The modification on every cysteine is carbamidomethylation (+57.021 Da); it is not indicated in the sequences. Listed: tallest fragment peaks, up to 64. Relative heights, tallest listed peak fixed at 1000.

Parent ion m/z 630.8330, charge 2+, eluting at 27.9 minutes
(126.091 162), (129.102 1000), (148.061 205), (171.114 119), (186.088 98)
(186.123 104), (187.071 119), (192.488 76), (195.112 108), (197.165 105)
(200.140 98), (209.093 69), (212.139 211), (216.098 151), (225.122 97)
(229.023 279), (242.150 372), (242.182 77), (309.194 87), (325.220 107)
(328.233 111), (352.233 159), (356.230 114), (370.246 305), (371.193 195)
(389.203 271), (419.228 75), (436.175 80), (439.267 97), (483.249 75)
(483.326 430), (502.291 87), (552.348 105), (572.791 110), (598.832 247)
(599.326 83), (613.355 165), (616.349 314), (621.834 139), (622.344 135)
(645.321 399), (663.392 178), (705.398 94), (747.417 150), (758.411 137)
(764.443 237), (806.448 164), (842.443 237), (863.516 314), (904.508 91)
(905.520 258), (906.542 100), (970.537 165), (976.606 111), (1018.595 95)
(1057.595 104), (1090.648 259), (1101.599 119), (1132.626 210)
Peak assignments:
* 419.228 = y(4)
* 645.321 = y(6)
* 758.411 = y(7)
* 186.123 = b(2)
* 356.230 = b(4)
* 616.349 = b(6)
* 842.443 = b(8)
* 970.537 = b(9)
* 186.088 = y(2)-H2O
* 187.071 = y(2)-NH3
* 371.193 = y(7)-NH3^2+
* 439.267 = b(5)-CH4SO
* 552.348 = b(6)-CH4SO
* 599.326 = b(6)-NH3
* 906.542 = b(9)-CH4SO
* 328.233 = a(4)
* 598.832 = p-CH4SO^2+
* 621.834 = p-H2O^2+
Top hit: KGGIM[+15.9949]LPEKSQG
Chance of being right: 99%
Mods: oxidation on M5
Molecular formula: C53H93N15O18S
Theoretical neutral mass: 1259.6544 Da
Matched intensity: 27%
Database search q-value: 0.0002
From protein: 10 kDa heat shock protein, mitochondrial (HSPE1, P61604)

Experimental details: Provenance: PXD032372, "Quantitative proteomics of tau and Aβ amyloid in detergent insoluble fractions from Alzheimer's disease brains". This one is from Homo sapiens. Sample details: material: frontal cortex; clinical group: Alzheimer's disease. enzyme=Lys-N. Fragmentation by HCD; spectra measured on Orbitrap Eclipse.